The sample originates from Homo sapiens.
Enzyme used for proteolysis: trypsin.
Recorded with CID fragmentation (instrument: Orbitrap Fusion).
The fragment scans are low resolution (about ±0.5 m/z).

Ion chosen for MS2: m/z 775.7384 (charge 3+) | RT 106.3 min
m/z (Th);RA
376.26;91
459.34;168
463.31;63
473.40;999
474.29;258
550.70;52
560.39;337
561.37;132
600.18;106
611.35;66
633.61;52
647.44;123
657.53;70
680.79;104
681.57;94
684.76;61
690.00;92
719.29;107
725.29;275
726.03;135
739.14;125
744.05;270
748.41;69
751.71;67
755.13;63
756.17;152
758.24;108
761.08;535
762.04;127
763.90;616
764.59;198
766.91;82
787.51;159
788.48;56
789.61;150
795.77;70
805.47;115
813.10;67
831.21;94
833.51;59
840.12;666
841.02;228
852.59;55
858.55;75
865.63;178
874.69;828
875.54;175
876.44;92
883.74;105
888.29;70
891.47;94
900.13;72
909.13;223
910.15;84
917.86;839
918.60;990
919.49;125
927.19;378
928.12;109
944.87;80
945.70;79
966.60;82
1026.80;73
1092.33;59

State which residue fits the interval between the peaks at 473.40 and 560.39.
The gap comes to 86.99. The residue that fits is serine (S), residue mass 87.03.

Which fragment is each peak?
376.26 y1, 473.40 y2, 474.29 y2 M+1, 560.39 y3, 561.37 y3 M+1, 647.44 y4, 680.79 b11-H2O^2, 690.00 b11^2, 725.29 b12^2, 748.41 y5, 761.08 b13^2, 787.51 y6-H2O, 789.61 b14^2, 805.47 y6, 840.12 b15^2, 858.55 y7-H2O, 874.69 b16-H2O^2, 883.74 b16^2, 891.47 b6, 917.86 b17-H2O^2, 927.19 b17^2, 966.60 b18-H2O^2

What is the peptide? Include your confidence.
[TMT6plex]-DSSLC[Carbamidomethyl]VSGETLAAGTSSPK[TMT6plex] - 0.99

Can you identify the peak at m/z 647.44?
m/z 647.44 is identified as y4, representing the last 4 residues (SSPK), charge 1+.